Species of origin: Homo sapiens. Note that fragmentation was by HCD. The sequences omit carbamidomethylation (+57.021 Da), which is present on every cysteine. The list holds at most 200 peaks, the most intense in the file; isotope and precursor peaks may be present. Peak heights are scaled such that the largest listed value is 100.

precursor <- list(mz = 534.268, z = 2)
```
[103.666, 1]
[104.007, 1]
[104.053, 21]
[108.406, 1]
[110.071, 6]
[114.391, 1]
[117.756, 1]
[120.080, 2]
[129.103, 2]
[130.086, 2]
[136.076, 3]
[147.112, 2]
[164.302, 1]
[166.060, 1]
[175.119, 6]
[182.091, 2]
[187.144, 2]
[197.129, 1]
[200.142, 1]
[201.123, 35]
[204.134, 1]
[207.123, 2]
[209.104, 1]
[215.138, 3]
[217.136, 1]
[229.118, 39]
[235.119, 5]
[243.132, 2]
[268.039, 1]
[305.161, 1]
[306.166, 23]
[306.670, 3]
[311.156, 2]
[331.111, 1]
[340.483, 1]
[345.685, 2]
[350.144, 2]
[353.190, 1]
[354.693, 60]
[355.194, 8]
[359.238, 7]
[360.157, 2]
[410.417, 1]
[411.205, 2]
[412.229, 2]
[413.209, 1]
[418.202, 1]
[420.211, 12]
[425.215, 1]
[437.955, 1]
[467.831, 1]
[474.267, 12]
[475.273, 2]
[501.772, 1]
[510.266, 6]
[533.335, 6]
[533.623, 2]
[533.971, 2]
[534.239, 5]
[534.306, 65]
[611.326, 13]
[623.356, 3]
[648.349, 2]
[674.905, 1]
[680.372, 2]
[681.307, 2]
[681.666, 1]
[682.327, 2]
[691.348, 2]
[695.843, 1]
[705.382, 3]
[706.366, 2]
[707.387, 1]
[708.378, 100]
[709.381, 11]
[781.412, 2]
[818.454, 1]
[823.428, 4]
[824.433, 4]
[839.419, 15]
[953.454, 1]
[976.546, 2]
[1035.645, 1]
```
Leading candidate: DLMPHDLAR - 0.90; alternatively PFDPHNRGK - 0.05
Elemental formula: C45H74N14O14S; Monoisotopic mass: 1066.5230 Da; Share of listed intensity explained: 69%
Annotated peaks under the best match:
104.053	Imm-M
110.071	Imm-H
175.119	y1+
201.123	a2+
207.123	int(PH-CO)
229.118	b2+
235.119	int(PH)
306.166	y5++
306.670	y5++ iso1
345.685	y6-H2O++
350.144	int(PHD)
354.693	y6++
355.194	y6++ iso1
359.238	y3+
360.157	b3+
411.205	y7-H2O++
420.211	y7++
474.267	y4+
475.273	y4+ iso1
611.326	y5+
691.348	y6-NH3+
708.378	y6+
709.381	y6+ iso1
839.419	y7+